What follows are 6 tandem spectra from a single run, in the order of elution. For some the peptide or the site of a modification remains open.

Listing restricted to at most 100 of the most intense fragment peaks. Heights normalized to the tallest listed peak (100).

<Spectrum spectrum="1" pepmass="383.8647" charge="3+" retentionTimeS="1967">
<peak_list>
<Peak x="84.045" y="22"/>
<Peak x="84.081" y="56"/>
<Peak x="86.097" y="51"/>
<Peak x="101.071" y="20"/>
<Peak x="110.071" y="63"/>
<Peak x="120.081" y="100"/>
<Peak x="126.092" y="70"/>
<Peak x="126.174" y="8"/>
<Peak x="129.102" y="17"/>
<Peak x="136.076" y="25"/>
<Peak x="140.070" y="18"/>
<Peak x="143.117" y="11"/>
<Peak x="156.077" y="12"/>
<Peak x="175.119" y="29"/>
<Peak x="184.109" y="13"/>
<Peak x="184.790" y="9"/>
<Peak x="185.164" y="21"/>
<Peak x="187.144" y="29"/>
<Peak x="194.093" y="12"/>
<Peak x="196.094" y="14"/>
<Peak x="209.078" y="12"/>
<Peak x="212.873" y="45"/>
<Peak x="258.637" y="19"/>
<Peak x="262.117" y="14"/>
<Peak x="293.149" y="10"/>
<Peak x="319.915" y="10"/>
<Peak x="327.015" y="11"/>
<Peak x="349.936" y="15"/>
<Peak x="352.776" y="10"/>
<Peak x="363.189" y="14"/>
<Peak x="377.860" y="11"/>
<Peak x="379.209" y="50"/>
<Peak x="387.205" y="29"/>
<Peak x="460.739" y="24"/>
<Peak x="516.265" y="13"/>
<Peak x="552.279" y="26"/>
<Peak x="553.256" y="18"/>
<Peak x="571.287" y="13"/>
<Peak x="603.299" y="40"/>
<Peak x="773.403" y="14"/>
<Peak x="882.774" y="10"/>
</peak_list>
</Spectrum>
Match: QTFK[Acetyl]SHFGR (0.99)
Precursor mass error: -0.4 ppm | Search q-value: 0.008 | Neutral mass: 1148.572 Da
Peak annotations: immonium F = 120.081, immonium K(ac)-17 = 126.092, immonium H = 110.071, y3 = 379.209, y5 = 603.299, y1 = 175.119, y6^2 = 387.205, y7^2 = 460.739, immonium Q-17 = 84.045, a1 = 101.071, y4^2 = 258.637, y6 = 773.403, y4 = 516.265, immonium K(ac) = 143.117, parent-18^3 = 377.860, y5-18^2 = 293.149

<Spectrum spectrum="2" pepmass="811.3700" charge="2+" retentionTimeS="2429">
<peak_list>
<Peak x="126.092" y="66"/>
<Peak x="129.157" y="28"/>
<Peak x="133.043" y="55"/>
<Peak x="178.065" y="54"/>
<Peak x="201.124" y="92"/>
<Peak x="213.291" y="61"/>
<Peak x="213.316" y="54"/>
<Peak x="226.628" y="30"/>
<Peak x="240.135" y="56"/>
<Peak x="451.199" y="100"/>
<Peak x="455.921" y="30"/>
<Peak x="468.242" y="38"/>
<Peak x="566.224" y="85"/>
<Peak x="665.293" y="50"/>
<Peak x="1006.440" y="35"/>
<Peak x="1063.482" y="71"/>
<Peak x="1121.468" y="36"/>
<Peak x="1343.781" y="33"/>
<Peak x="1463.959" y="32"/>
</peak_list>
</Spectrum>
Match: DIC[Carbamidomethyl]K[Acetyl]GGNAVVDGC[Carbamidomethyl]SK (0.90)
Precursor mass error: +1.1 ppm | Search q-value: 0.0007 | Protein's organism: Mus musculus | Neutral mass: 1620.725 Da
Peak annotations: y4 = 451.199, a2 = 201.124, y5 = 566.224, y11 = 1063.482, immonium K(ac)-17 = 126.092, immonium C(cam) = 133.043, y6 = 665.293

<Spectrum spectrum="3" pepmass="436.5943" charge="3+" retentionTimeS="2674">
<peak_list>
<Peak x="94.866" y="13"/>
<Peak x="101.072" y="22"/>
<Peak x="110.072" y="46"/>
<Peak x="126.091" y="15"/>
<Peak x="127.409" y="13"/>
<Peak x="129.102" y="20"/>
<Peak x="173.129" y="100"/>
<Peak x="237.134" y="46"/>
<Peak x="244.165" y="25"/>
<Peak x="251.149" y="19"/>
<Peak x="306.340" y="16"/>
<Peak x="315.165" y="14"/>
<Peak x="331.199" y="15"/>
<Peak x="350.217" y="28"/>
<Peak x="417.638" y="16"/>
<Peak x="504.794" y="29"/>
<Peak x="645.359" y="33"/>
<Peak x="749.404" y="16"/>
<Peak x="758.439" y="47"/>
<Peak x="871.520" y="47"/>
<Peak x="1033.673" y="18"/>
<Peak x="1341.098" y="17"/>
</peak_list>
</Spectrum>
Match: TVVHLLSGK[Acetyl]SPK (0.99)
Precursor mass error: +0.1 ppm | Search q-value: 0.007 | Protein's organism: Mus musculus | Neutral mass: 1306.761 Da
Peak annotations: a2 = 173.129, y7 = 758.439, y8 = 871.520, immonium H = 110.072, int(VH) = 237.134, y6 = 645.359, y9^2 = 504.794, int(VHL) = 350.217, y2 = 244.165, y1-18 = 129.102, int(HL) = 251.149, y3 = 331.199, immonium K(ac)-17 = 126.091, int(SGK[Acetyl]) = 315.165

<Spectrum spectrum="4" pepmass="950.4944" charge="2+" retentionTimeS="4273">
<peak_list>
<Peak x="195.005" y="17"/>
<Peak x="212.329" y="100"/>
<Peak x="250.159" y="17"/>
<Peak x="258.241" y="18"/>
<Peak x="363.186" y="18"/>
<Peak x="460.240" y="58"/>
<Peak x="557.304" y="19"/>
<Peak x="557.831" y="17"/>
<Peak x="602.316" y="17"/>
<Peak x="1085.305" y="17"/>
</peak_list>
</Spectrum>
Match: IETVNK[Acetyl]SWNALAAPSEK (0.80); alternatively [Acetyl]-IETVNKSWNALAAPSEK (0.05)
The doubt is over which residue is modified.
Protein's organism: Mus musculus | Neutral mass: 1898.974 Da
Peak annotations for the leading candidate: y4 = 460.240, b5 = 557.304, y3 = 363.186, y6 = 602.316

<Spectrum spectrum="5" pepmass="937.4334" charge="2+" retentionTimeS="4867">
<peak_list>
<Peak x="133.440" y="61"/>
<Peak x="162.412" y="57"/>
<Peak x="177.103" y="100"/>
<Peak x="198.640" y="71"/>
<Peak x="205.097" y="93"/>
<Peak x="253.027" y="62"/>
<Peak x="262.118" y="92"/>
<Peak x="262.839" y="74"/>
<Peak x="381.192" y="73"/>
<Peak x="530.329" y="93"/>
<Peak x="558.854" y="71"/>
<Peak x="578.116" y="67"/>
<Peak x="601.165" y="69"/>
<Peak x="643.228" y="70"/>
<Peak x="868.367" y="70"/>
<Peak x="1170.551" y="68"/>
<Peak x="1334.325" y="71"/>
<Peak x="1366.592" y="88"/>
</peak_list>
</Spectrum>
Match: GFGFVDFNSEEDAK[Acetyl]AAK (0.60); alternatively GFGFVDFNSEEDAKAAK[Acetyl] (0.30)
The doubt is over which residue is modified.
Protein's organism: Mus musculus | Neutral mass: 1872.852 Da
Peak annotations for the leading candidate: a2 = 177.103, b2 = 205.097, y5 = 530.329, b3 = 262.118, y12 = 1366.592

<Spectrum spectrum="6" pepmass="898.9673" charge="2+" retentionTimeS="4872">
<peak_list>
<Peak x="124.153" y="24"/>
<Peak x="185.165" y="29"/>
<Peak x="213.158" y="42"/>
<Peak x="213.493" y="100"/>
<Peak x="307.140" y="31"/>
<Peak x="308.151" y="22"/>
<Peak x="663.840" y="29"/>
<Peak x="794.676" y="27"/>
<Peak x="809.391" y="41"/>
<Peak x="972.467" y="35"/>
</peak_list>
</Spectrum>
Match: LVEEAK[Acetyl]LYGIQGFC[Carbamidomethyl]K (0.90)
Precursor mass error: +1.2 ppm | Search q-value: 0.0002 | Protein's organism: Mus musculus | Neutral mass: 1795.920 Da
Peak annotations: b2 = 213.158, y7 = 809.391, y8 = 972.467, y2 = 307.140, a2 = 185.165, y11^2 = 663.840

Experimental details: The sample was taken from Mus musculus. Sample conditions: strain: 3T3-L1; material: differentiating adipocyte cells; extract: acetyl-lysine peptide immunoaffinity enrichment. Enzyme: trypsin. The peptides were measured on Q Exactive HF.